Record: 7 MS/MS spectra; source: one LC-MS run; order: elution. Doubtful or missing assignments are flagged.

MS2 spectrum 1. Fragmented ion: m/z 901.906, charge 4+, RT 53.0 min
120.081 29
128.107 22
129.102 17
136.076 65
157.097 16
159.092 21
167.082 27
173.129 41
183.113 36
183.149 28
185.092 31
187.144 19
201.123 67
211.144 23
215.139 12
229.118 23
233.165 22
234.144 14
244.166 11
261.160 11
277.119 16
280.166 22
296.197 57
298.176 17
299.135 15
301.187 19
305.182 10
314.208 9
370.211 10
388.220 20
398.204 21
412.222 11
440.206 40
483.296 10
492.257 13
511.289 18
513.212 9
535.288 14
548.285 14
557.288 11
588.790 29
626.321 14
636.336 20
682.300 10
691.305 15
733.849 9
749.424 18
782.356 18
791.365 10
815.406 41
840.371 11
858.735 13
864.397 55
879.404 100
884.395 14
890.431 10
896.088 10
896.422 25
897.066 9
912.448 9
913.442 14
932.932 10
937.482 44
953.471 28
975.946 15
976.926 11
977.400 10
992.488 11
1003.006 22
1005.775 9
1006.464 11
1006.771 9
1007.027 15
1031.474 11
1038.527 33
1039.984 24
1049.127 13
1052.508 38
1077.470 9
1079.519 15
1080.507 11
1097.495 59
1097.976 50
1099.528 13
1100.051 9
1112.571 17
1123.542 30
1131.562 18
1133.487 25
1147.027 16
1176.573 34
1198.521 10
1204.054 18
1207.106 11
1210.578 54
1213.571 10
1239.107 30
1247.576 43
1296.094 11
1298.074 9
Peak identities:
y8	879.404
b2	201.123
imm(Y)	136.076
b3-H2O	296.197
y8-CH4SO	815.406
a2	173.129
y8++	440.206
b2-H2O	183.113
y11	1176.573
y11++	588.790
imm(F)	120.081
b19++	1133.487
int PSL-H2O	280.166
imm(W)	159.092
y7	782.356
y1-H2O	129.102
y11-CH4SO	1112.571
int PSL	298.176
y10	1079.519
y2	234.144
y5	548.285
y9	992.488
y3	305.182
b8	890.431
b3	314.208
y26+++	1005.775
Rank 1: VTLFEGENFQGC(cam)KFELNDDYPSLPSM(ox)GWASK + a sodium ion in place of a proton (+21.982 Da) (site open)
Estimated probability: 0.40

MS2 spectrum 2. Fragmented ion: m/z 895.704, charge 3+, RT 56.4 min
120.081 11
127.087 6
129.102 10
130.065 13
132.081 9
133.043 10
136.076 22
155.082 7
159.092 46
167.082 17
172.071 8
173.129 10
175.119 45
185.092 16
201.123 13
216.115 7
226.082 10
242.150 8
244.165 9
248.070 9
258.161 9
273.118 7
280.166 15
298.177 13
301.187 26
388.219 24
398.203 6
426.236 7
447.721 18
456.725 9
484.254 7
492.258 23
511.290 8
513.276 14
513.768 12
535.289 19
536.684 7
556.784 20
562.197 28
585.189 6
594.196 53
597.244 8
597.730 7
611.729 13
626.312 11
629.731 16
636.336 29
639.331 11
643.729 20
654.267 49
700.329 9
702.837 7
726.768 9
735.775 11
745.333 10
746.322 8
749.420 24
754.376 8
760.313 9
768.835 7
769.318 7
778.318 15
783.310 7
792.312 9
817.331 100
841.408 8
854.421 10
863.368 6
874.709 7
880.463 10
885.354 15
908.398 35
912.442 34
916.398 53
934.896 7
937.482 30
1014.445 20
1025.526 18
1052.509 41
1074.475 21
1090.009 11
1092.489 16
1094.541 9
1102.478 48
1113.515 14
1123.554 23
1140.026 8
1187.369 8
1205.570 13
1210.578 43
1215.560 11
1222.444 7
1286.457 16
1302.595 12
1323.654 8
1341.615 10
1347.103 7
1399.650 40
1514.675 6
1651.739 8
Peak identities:
y6	817.331
y7	916.398
y5	654.267
y8	1102.478
imm(W)	159.092
y1	175.119
y11	1399.650
imm(Y)	136.076
b11	1286.457
int PSL-H2O	280.166
int PSL	298.177
y10	1302.595
imm(F)	120.081
y9	1215.560
imm(C(cam))	133.043
y11++	700.329
y4	597.244
b2	172.071
b3	273.118
int PSLW	484.254
Rank 1: GNTM(ox)EIQEDDVPSLWVYGFC(cam)DR plus a calcium ion in place of two protons (+37.947 Da), site not determined
Estimated probability: 0.90

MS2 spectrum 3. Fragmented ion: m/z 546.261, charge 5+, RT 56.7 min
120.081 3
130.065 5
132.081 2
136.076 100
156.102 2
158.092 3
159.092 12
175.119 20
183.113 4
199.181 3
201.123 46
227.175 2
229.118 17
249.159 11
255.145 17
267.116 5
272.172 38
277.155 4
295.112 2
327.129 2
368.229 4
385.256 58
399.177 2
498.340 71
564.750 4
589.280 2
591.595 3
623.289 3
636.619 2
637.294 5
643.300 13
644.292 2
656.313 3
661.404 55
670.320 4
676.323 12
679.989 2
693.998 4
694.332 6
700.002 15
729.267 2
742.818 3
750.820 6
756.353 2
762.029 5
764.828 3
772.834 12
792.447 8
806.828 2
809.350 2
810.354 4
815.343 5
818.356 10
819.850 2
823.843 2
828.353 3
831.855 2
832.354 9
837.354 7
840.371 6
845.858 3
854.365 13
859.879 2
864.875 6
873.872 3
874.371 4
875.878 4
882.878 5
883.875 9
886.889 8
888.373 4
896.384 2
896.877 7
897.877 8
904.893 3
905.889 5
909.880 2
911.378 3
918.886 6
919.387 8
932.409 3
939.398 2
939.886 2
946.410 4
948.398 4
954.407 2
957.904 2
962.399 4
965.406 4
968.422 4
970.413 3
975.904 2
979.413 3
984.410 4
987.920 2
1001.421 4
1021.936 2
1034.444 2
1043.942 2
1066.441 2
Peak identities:
imm(Y)	136.076
y4	498.340
y3	385.256
y5	661.404
a2	201.123
y2	272.172
y1	175.119
b2	229.118
y2-NH3	255.145
y17+++	700.002
y15+++	643.300
y16+++	676.323
imm(W)	159.092
int YI-CO	249.159
b16++	886.889
y6	792.447
int YM-CO	267.116
y18+++	762.029
b17++	968.422
int YI	277.155
y3-NH3	368.229
int IL-CO	199.181
imm(F)	120.081
y1-NH3	158.092
int YM	295.112
int IL	227.175
Rank 1: VEGGTWAVYERPNFAGYMYILPR with a calcium ion in place of two protons (+37.947 Da) (unlocalised)
Estimated probability: 0.90

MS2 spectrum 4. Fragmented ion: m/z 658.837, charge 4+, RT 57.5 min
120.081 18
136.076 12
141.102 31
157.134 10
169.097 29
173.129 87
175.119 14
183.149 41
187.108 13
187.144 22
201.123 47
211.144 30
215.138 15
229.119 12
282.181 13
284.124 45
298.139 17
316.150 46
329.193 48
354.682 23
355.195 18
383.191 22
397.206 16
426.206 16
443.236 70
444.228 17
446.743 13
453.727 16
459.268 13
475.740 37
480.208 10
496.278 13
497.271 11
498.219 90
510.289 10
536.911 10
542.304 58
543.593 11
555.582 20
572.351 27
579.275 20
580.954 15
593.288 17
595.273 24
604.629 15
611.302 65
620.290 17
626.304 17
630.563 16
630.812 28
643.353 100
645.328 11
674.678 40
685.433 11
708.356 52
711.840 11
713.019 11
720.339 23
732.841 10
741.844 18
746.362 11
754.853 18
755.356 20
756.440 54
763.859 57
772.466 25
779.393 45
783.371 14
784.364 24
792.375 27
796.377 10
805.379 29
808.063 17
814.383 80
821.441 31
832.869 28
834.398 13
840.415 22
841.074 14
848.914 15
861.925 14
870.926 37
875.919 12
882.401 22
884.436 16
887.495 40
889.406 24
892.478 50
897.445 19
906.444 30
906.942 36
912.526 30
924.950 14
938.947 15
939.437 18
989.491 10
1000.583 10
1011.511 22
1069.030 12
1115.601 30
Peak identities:
y6	643.353
int PADVD	498.219
int SL-CO	173.129
y16++	814.383
y4	443.236
b6	611.302
y5	542.304
y15++	763.859
y7	756.440
b7	708.356
b9	892.478
y3	329.193
int SL	201.123
int PAD	284.124
a2	183.149
y17++	870.926
y18++ M+1	906.942
b8	821.441
int PA-CO	141.102
b2	211.144
y9	912.526
y18++	906.444
y16-H2O++	805.379
int PA	169.097
y25++++ M+1	630.812
int PADVDP	595.273
y20++	1011.511
int IT-CO	187.144
int PADV	383.191
y15-NH3++	755.356
y18-H2O++	897.445
y15-H2O++	754.853
b6-H2O	593.288
y12++	620.290
b4	397.206
y25++++	630.563
y4-NH3	426.206
int IT	215.138
y1	175.119
y17-H2O++	861.925
b5	496.278
b3	282.181
y21++	1069.030
y14-NH3++	711.840
Rank 1: IPADVDPLAITSSLSSDGVLTVNGPR and a potassium ion in place of a proton (+37.956 Da), position not fixed by the fragments
Estimated probability: 0.90

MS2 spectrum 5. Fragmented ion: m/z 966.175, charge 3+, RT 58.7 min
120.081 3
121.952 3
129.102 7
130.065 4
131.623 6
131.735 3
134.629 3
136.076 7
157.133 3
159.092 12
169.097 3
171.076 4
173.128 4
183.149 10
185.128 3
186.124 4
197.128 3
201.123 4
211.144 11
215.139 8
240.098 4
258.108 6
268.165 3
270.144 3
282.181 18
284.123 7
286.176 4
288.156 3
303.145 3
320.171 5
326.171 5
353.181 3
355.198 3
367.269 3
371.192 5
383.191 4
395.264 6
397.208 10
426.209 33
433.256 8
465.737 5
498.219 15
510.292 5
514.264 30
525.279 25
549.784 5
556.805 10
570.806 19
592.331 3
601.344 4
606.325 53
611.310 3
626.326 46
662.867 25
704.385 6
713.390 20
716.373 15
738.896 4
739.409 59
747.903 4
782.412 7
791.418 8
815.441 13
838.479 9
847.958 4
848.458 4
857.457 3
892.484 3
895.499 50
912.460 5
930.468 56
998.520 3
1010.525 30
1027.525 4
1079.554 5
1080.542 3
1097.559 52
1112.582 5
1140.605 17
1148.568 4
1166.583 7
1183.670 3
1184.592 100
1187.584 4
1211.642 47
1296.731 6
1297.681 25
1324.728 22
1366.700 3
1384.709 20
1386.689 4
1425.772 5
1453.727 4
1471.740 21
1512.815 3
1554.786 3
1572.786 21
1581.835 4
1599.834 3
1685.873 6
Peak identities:
y12	1184.592
y7	739.409
b8	930.468
b11++	606.325
y11	1097.559
y9	895.499
b11	1211.642
y6	626.326
y4	426.209
y10	1010.525
b9++	514.264
y13	1297.681
b12++	662.867
y5	525.279
b12	1324.728
y15	1471.740
y16	1572.786
b13++	713.390
y14	1384.709
b10++	570.806
int IPA	282.181
b10	1140.605
b6	716.373
int PADVD	498.219
b7	815.441
int IP	211.144
int IPAD	397.208
int IP-CO	183.149
y8	838.479
b15-H2O++	791.418
b3	433.256
int IT	215.139
imm(Y)	136.076
y12-H2O	1166.583
int PAD	284.123
b13-H2O++	704.385
y17	1685.873
int PLAI	395.264
a12	1296.731
b2	320.171
b13	1425.772
b8++	465.737
b21++	1079.554
int DPL	326.171
b8-H2O	912.460
int SL	201.123
int PADV	383.191
b16-NH3++	848.458
b14-H2O++	747.903
y15-H2O	1453.727
int AIT	286.176
int SL-CO	173.128
b9	1027.525
b5	601.344
b15-H2O	1581.835
b16-H2O++	847.958
b14	1512.815
int SSL-H2O	270.144
int LA-CO	157.133
b15	1599.834
y16-H2O	1554.786
b2-NH3	303.145
int AIT-H2O	268.165
y14-H2O	1366.700
int PA	169.097
int SSL	288.156
int LA	185.128
y11-NH3	1080.542
int IT-H2O	197.128
Rank 1: YRIPADVDPLAITSSLSSDGVLTVN(-nh3)GPR
Estimated probability: 0.70

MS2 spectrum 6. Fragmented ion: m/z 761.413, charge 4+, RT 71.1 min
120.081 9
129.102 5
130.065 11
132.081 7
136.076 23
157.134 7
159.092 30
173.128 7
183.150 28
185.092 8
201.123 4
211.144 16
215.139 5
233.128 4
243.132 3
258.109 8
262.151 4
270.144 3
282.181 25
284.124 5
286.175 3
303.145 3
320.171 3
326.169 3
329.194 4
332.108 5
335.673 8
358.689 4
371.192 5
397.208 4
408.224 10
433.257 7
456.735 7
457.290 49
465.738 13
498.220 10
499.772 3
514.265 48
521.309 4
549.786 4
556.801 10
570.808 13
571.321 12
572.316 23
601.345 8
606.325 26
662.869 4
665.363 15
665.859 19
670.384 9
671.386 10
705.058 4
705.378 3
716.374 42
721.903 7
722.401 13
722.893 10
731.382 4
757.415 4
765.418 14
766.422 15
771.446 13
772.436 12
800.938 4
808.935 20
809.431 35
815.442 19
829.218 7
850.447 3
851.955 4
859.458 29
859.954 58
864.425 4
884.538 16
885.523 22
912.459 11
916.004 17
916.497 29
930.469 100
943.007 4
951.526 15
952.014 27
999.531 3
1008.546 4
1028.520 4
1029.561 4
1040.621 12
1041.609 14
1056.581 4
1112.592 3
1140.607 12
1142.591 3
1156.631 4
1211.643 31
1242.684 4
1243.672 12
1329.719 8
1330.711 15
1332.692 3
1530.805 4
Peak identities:
b8	930.469
y17++	859.954
y4	457.290
b9++	514.265
b6	716.374
y16++	809.431
b11	1211.643
y18++	916.497
int IP-CO	183.150
y19++	952.014
b11++	606.325
int IPA	282.181
imm(Y)	136.076
y5	572.316
y8	885.523
y13++	665.859
b7	815.442
int IP	211.144
y13	1330.711
y10	1041.609
y14++	722.401
b10++	570.808
b8++	465.738
y7	772.436
y12	1243.672
b10	1140.607
b8-H2O	912.459
y6	671.386
b7++	408.224
int PADVD	498.220
b5	601.345
int SL-CO	173.128
b3	433.257
b8-H2O++	456.735
int IT	215.139
y1-H2O	129.102
int PAD	284.124
y10++	521.309
b6++	358.689
int SL	201.123
y21+++	705.058
b12++	662.869
int IPAD	397.208
y15	1530.805
y20++	1008.546
y19-H2O++	943.007
y11	1156.631
b2	320.171
int AIT	286.175
b2-NH3	303.145
Rank 1: YRIPADVDPLAITSSLSSDGVLTVN(deam)GPRK
Estimated probability: 0.90
Monoisotopic mass: 3041.6033 Da | Share of listed intensity explained: 68% | Residues the ladder does not order: Y1-R2, P4-A5, G20-V21, G26-K29

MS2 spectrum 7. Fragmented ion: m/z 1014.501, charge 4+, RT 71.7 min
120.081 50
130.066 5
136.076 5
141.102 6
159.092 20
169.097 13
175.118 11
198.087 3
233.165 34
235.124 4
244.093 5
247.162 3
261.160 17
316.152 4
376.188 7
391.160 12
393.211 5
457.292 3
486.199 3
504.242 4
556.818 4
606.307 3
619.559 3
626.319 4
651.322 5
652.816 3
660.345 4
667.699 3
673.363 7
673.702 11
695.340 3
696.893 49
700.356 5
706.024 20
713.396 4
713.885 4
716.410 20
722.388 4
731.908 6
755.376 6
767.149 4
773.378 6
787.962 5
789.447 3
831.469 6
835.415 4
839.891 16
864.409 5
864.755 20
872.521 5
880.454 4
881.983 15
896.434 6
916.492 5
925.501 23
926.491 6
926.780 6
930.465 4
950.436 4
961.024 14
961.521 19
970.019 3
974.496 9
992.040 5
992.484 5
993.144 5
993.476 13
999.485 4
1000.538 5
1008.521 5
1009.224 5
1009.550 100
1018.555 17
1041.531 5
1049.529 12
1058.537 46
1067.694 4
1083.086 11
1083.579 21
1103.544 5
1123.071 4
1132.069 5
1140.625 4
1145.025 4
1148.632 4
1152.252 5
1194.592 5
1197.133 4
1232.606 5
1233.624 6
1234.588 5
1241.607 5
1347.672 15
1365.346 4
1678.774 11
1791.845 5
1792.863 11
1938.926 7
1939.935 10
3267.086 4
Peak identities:
y18-H3PO4++	1009.550
imm(F)	120.081
y11++	696.893
y18++	1058.537
a2	233.165
y16-H3PO4++	925.501
y19-H3PO4++ M+1	1083.579
y18+++	706.024
y6	716.410
y17-H3PO4++ M+1	961.521
b2	261.160
b14++	839.891
b11	1347.672
y15-H3PO4++	881.983
y17-H3PO4++	961.024
int PA	169.097
y18-H2O++	1049.529
int FDQ	391.160
y1	175.118
b14	1678.774
b15 M+1	1792.863
y19-H3PO4++	1083.086
b16 M+1	1939.935
y16++	974.496
b3	376.188
b16	1938.926
y14-H3PO4++	831.469
b13-H2O++	773.378
int PA-CO	141.102
b15++	896.434
b15	1791.845
b10	1234.588
imm(Y)	136.076
y19++	1132.069
int DQ	244.093
int SDL	316.152
y19-H2O++	1123.071
y21-H3PO4++	1197.133
y14++	880.454
b4	504.242
Rank 1: LFDQFFGEHLLESDLFPASTSLS(ph)PFYLRPPSFLR isolated at M+1
Estimated probability: 0.65
Alternative assignments: LFDQFFGEHLLESDLFPASTS(ph)LSPFYLRPPSFLR isolated at M+1, probability 0.30
Too few site-determining ions to place the modification firmly.

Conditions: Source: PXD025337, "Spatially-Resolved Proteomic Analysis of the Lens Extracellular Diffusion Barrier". Taxon: Bos taurus. Conditions of this sample: material: lens cortex (laser capture microdissected). Protease used: trypsin. The mass spectrometer used was Q Exactive Plus, with HCD as the fragmentation method.